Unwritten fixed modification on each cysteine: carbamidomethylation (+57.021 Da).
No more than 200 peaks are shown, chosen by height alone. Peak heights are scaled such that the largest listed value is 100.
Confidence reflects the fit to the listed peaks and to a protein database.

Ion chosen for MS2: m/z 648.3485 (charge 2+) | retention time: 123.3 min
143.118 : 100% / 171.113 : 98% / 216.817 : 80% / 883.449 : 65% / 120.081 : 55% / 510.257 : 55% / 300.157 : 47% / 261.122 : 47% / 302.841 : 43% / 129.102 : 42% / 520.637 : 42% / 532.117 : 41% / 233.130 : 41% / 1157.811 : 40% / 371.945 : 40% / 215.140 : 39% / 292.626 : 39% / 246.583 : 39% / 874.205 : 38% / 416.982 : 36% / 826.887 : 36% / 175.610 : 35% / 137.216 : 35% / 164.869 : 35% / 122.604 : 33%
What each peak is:
mz,ion
120.081,immonium F
129.102,y_1-H2O
143.118,a_2
171.113,b_2
300.157,b_3
510.257,y_4
883.449,y_7
Call: VAELPYITFDK
Match confidence: 90%
Calculated mass: 1294.6809 Da
Mass error: +1.2 ppm
Backbone bonds with an ion: 4 of 10
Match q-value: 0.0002
Source protein: Pyruvate dehydrogenase E1 component (aceE, B4F0Y8)
Protein positions: 435-445
Neutral mass: 1294.682 Da
Order taken from the database: V1-A2, P5-I7, T8-K11

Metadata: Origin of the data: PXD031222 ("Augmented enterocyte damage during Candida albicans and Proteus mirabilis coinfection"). Species in the dataset: Candida albicans and Proteus mirabilis HI4320. Sample details: strain: HI4320; medium: KBM cell culture medium; treatment: none (unconditioned medium); time: 5 h. For digestion, trypsin was used. Instrument of acquisition: Q Exactive HF.